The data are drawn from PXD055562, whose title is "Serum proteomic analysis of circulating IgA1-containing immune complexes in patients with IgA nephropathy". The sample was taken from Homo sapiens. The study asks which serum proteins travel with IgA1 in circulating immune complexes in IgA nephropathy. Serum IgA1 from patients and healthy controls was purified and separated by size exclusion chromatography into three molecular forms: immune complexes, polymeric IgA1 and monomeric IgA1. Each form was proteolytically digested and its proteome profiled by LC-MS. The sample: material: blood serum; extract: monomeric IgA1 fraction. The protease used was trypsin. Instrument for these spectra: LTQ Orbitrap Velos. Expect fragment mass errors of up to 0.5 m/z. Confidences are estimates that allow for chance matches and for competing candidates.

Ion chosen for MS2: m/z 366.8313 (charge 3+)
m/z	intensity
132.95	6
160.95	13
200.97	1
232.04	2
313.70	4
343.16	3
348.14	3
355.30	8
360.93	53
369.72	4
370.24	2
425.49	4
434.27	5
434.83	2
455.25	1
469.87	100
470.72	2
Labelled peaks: y6++ (369.72), y7++ (434.27), y8++ (469.87), b2+ (160.95), b3+ (232.04), b4-H2O+ (343.16), a2+ (132.95)
Ranking: {"GCAEPWNHGK": "90%"}
Modifications: none
Molecular formula: C47H67N15O14S
Mass error: +0.7 ppm
Matched intensity: 63%
Taxon: Homo sapiens
Termini: one end was not made by the enzyme